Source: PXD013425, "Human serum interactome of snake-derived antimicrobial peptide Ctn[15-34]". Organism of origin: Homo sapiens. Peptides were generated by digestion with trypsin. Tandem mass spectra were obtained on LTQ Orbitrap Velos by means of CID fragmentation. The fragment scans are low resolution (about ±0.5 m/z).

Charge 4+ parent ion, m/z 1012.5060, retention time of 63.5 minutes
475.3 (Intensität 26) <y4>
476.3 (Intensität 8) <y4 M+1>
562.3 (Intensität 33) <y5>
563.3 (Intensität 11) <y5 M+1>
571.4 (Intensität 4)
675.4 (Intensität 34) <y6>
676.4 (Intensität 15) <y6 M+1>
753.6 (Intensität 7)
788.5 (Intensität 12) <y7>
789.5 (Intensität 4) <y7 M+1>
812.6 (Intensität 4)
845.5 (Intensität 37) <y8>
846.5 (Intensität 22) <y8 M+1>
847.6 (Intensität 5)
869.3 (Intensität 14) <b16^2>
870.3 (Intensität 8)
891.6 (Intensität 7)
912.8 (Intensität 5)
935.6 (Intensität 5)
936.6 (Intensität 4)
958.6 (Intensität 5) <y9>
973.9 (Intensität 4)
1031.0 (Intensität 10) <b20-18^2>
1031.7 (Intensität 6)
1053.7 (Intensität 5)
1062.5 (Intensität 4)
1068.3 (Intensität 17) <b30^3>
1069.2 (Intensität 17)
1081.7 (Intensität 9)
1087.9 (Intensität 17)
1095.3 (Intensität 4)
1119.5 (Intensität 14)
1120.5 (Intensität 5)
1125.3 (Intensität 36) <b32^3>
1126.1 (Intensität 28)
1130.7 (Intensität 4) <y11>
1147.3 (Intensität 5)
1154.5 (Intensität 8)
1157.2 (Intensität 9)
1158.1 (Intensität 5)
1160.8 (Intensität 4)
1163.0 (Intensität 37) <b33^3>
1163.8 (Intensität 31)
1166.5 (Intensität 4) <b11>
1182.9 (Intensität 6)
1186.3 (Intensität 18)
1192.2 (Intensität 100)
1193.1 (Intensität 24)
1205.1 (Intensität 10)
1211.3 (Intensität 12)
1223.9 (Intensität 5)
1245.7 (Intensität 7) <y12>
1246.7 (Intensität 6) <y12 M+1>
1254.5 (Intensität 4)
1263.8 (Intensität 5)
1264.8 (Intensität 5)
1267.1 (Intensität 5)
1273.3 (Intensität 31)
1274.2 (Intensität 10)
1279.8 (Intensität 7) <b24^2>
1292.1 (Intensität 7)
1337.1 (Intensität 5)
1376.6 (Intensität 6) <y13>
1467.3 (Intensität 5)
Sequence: LKDPVKMGPTVSPIC(cam)LPGTSSDYNLMDGDLGLISGWGR
Chance of being right: 0.90
Mods: carbamidomethylation on C15
Elemental formula: C177H284N46O56S3
Explained intensity: 43%
Bonds covered: 12 of 37
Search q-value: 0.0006
From protein: Complement C1s subcomponent (C1S, P09871)
Precursor neutral mass: 4045.995 Da
Residues whose order the peaks leave open: L1-V11, S12-L16, P17-N24, G28-D29, G35-R38